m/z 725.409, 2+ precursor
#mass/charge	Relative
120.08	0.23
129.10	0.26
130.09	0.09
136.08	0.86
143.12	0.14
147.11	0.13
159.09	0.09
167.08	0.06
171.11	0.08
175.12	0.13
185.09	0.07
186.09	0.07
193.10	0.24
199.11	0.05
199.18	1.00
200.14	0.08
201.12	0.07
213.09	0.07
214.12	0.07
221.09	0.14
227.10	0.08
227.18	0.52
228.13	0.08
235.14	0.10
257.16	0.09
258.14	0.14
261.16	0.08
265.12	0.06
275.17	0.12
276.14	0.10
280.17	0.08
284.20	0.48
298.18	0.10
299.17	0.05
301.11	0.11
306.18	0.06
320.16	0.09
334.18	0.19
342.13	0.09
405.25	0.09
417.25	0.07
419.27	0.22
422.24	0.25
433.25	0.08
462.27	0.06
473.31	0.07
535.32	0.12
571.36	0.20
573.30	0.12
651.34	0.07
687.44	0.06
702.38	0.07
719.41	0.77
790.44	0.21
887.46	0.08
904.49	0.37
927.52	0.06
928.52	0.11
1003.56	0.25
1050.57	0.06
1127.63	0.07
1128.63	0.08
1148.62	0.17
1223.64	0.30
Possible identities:
  ILGYVNAPSLFQK | 0.99
Modifications: none; Explained intensity: 77%; Bond coverage: 10 of 12; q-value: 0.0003; Residues whose order the peaks leave open: P8-S9
Labelled peaks:
120.08  Imm-F
129.10  y1-18
130.09  y1-17
136.08  Imm-Y
143.12  LG-28 internal
147.11  y1
167.08  PS-18 internal
171.11  LG internal
185.09  PS internal
186.09  NA internal
193.10  GY-28 internal
199.18  a2
201.12  SL internal
214.12  VN internal
221.09  GY internal
227.18  b2
257.16  y2-18
258.14  y2-17
261.16  LF internal
275.17  y2
276.14  FQ internal
280.17  PSL-18 internal
284.20  b3
298.18  PSL internal
320.16  GYV internal
334.18  LGY internal
422.24  y3
433.25  LGYV internal
535.32  y4
702.38  y6-17
719.41  y6
790.44  y7
887.46  y8-17
904.49  y8
1003.56  y9
1148.62  y10-18
1223.64  y11

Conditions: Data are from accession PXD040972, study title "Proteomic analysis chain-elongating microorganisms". Recorded for this sample: organism: Clostridium kluyveri-dominated enrichment culture; material: cell pellet; medium: mineral medium. Digestion of the proteins employed trypsin. Instrument: Q Exactive (fragmentation by HCD).